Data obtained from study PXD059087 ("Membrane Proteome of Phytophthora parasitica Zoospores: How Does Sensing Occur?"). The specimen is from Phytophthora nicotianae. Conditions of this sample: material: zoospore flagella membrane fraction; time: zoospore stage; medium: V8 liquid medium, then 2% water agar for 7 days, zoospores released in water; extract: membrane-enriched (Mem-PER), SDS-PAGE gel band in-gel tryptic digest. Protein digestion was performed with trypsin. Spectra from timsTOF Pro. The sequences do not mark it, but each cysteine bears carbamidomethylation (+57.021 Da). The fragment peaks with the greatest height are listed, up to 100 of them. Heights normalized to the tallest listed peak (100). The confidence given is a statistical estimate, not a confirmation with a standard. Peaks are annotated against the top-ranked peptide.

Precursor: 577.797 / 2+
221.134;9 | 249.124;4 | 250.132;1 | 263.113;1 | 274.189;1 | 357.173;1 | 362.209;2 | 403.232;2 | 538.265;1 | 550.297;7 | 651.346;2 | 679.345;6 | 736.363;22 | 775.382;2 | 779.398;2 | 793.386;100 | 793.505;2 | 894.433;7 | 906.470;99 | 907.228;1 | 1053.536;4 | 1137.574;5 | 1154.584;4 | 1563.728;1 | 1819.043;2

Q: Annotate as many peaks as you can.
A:
249.124: b2
274.189: y2
362.209: b3
403.232: y3
550.297: y4
679.345: y5
736.363: y6
775.382: y7-H2O
793.386: y7
906.470: y8
1053.536: y9
1154.584: prec

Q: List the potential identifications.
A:
#1 TFLGGEFEVR: firm